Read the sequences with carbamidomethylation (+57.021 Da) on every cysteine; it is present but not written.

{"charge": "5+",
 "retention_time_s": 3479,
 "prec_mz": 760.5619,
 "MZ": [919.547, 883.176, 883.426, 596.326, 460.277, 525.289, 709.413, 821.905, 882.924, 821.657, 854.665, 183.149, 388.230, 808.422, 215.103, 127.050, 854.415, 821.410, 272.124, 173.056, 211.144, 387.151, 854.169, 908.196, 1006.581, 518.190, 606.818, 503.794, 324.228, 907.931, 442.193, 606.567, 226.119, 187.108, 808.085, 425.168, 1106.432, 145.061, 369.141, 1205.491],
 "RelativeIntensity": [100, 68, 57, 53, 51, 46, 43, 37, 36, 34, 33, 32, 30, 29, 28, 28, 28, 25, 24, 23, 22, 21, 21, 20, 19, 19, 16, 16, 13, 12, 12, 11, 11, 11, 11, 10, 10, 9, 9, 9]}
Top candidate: GDVDMSEVEHFMPILM[Oxidation]EKEEEGMLSPILAHGGVR (35%); else GDVDMSEVEHFMPILMEKEEEGM[Oxidation]LSPILAHGGVR (30%); else GDVDMSEVEHFM[Oxidation]PILMEKEEEGMLSPILAHGGVR (20%)
The doubt is over which residue is modified.
Taxon: Homo sapiens | Observed mass: 3797.773 Da
Ions assigned (first sequence): 919.55 is y9; 596.33 is y6; 460.28 is y9++; 525.29 is y5; 709.41 is y7; 183.15 is internal-PI-CO; 388.23 is y4; 808.42 is y22+++ isotope; 215.10 is internal-DV; 272.12 is b3; 173.06 is b2; 211.14 is internal-PI; 387.15 is b4; 1006.58 is y10; 518.19 is b5; 503.79 is y10++; 324.23 is internal-PIL; 187.11 is internal-DV-CO; 808.09 is y22+++; 145.06 is a2; 369.14 is b4-H2O

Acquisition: Sample organism: Homo sapiens. Protease: trypsin. Note that fragmentation was by HCD.